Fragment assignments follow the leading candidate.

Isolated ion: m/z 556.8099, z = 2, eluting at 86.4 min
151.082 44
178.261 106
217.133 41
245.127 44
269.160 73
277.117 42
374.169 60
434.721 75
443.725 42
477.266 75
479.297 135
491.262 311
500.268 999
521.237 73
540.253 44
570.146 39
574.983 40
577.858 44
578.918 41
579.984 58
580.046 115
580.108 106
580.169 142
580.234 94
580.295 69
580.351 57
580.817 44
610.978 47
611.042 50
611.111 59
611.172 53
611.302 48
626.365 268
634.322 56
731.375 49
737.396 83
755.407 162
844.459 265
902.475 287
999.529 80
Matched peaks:
269.160 y(2)+
479.297 y(4)+
626.365 y(5)+
755.407 y(6)+
902.475 y(7)+
999.529 y(8)+
500.268 y(8)++
634.322 b(5)+
731.375 b(6)+
844.459 b(7)+
491.262 b(8)++
737.396 y(6)-H2O+
217.133 internal PF-CO
245.127 internal PF
277.117 internal FE
374.169 internal PFE
521.237 internal PFEF
ID: IPFEFPLHL
Reliability: 0.99
Alternative assignments: -
Molecular formula: C57H81N11O12; Monoisotopic mass: 1111.6066 Da; Precursor error: -1.2 ppm; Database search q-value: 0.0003; Protein: Vacuolar protein sorting-associated protein 26C (VPS26C, O14972); Organism: Homo sapiens

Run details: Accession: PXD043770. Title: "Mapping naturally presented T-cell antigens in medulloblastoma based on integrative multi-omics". Organism(s): Homo sapiens. Experimental condition: material: brain tumor tissue; clinical group: medulloblastoma; extract: HLA class I immunoprecipitation (W6/32). The analysis was done without digesting the sample with a protease. Precursors were fragmented using CID; instrument: Orbitrap Fusion Lumos.